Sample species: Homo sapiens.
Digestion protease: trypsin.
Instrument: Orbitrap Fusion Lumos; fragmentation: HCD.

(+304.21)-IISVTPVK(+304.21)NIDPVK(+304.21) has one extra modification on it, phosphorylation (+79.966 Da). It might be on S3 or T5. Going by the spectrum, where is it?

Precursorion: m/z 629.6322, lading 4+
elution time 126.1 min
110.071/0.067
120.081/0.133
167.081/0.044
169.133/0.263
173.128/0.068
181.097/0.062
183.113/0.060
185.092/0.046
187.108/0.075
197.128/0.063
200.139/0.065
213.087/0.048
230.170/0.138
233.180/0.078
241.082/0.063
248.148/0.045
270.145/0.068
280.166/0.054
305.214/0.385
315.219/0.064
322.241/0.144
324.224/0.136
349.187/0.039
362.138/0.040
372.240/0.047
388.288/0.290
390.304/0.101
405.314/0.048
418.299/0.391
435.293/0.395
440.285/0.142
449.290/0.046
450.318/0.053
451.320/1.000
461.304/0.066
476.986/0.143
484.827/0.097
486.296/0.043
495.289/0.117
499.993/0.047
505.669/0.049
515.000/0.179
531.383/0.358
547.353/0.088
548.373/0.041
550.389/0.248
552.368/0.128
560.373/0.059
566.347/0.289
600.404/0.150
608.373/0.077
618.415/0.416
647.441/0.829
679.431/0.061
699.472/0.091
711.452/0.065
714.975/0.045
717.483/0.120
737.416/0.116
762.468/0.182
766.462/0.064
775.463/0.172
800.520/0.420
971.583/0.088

b3 at 618.415 and b4 at 717.483 can be explained by T5 but not by S3. The site is T5, that is, (+304.21)-IISVT(+79.97)PVK(+304.21)NIDPVK(+304.21).

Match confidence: 0.99
Peak identities: 169.133: int(PV-28), 185.092: int(DP-28), 187.108: int(SV), 197.128: int(PV), 213.087: int(DP), 305.214: cleaved tag, 324.224: y3^2, 390.304: a1, 418.299: b1, 451.320: y1, 486.296: y6-18^2, 531.383: b2, 547.353: int(K(+304.21)N), 550.389: y2, 600.404: b3-18, 618.415: b3, 647.441: y3, 699.472: b4-18, 711.452: y7^2, 714.975: b8-98^2, 717.483: b4, 762.468: y4, 775.463: int(K(+304.21)NID), 800.520: b5-98, 971.583: y6-18